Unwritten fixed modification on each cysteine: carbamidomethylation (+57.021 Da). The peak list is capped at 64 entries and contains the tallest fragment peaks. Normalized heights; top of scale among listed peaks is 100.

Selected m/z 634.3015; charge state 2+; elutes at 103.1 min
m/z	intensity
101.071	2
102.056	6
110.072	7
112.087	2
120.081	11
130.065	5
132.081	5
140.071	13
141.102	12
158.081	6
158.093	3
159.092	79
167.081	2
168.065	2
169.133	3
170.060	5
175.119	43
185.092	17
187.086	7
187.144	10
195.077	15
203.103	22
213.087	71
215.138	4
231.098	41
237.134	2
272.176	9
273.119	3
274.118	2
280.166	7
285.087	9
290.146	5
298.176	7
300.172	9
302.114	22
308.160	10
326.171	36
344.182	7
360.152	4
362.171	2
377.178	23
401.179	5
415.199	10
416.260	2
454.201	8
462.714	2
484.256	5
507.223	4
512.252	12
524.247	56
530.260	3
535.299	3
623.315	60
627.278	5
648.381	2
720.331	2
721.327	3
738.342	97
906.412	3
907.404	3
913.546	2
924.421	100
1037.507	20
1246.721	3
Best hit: ETIWDVFSDR - 0.99
Modifications: none | Formula: C57H82N14O19 | Monoisotopic mass: 1266.5881 Da | Precursor mass error: +0.3 ppm | Backbone bonds with an ion: 8 of 9 | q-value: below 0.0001 | Protein match: DUF3576 domain-containing protein (Pden_2764, A1B5Q4) | Location: 56-65 | Species: Paracoccus denitrificans | Stretches of unproven order: E1-T2
Ion assignments: 102.056: a(1) | 112.087: imm R-17 | 120.081: imm F | 158.093: y(1)-17 | 159.092: imm W | 175.119: y(1) | 187.144: internal-TI-28 | 203.103: a(2) | 213.087: b(2)-18 | 215.138: internal-TI | 231.098: b(2) | 272.176: internal-IW-28 | 273.119: y(2)-17 | 274.118: internal-WD-28 | 290.146: y(2) | 300.172: internal-IW | 302.114: internal-WD | 326.171: b(3)-18 | 344.182: b(3) | 360.152: y(3)-17 | 362.171: internal-DVF | 377.178: y(3) | 401.179: internal-WDV | 415.199: internal-IWD | 454.201: y(7)-17^2 | 462.714: y(7)^2 | 507.223: y(4)-17 | 512.252: b(4)-18 | 524.247: y(4) | 530.260: b(4) | 623.315: y(5) | 627.278: b(5)-18 | 720.331: y(6)-18 | 738.342: y(6) | 906.412: y(7)-18 | 907.404: y(7)-17 | 924.421: y(7) | 1037.507: y(8)

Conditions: This sample is of Paracoccus denitrificans PD1222 origin. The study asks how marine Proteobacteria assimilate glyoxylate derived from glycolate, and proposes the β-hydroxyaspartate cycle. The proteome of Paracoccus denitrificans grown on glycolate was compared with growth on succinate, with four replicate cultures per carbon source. The sample: strain: PD1222; material: cells; time: mid-exponential phase; extract: SDS lysate, tryptic peptides (SP3). For digestion, trypsin was used. Acquired on Q Exactive.